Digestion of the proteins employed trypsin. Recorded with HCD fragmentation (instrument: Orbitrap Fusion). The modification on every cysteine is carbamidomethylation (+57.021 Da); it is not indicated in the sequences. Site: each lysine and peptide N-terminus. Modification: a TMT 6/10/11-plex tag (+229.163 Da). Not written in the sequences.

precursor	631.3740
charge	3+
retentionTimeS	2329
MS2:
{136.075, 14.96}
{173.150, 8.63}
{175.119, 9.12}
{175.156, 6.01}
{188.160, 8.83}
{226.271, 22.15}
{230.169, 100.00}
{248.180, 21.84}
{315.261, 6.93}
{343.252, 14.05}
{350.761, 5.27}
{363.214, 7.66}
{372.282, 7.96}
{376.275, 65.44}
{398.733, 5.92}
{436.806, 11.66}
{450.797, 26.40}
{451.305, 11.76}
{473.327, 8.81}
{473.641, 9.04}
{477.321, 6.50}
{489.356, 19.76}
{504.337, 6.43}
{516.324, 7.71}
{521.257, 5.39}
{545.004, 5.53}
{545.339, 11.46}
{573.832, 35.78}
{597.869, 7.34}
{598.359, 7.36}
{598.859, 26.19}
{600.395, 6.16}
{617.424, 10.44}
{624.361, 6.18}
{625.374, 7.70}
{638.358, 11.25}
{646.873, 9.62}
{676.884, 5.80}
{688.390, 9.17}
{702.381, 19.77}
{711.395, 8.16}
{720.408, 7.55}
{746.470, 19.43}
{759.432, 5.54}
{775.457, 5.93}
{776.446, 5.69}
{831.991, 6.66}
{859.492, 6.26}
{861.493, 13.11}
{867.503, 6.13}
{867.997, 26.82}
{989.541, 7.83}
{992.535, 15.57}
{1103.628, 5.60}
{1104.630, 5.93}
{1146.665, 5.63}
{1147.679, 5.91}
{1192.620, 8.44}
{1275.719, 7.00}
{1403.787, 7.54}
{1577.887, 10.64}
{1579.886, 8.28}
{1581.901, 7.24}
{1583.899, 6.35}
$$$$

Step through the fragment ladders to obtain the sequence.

Neutral mass 1891.100 Da (precursor m/z 631.3740, 3+).

y fragments, read from the C-terminus, starting with one water and one proton (19.018):
y1 376.275: +357.257 = K(+229.16)
y2 489.356: +113.081 = L/I
y3 617.424: +128.068 = Q
y4 746.470: +129.046 = E
y5 861.493: +115.023 = D
y6 992.535: +131.042 = M
y8 1192.620: +200.085 = possibly A + E (order not shown)
Last y ion to MH+: 699.49 = possibly K(+229.16) + L/I, after taking off the terminal +229.16 (order not shown)

b ions read from the N-terminal end; the starting point is a proton (1.007):
b1 343.252: +342.245 = L/I with the terminal +229.16
b ion 1146.665: +803.413 = a gap (residues unknown)
b ion 1275.719: +129.054 = E
b ion 1403.787: +128.068 = Q
What remains between the final b ion and the whole peptide (MH+, less water)? 470.31 = a gap (residues unknown)

Given the precursor mass, the b ion at 343.252 and the y ion at 1192.620 break bonds that are 357.24 apart: K(+229.16)

Combined: LK[200.085]MDEQLK. These steps give only the mass of each gap. I and L are not distinguished.

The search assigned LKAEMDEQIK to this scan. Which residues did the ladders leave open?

AE accounts for the 200.085 gap (calc. 200.080).
Total: 1891.106 Da calculated, 1891.100 Da from the precursor.

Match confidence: 99%
Assignments: 230.17 -> intact tag, 315.26 -> a1, 343.25 -> b1, 350.76 -> b2++, 376.28 -> y1, 450.80 -> b4++, 489.36 -> y2, 516.32 -> b5++, 573.83 -> b6++, 600.40 -> y3-NH3, 617.42 -> y3, 625.37 -> p-H2O+++, 638.36 -> b7++, 702.38 -> b8++, 746.47 -> y4, 861.49 -> y5, 992.54 -> y6, 1146.67 -> b6, 1192.62 -> y8, 1275.72 -> b7, 1403.79 -> b8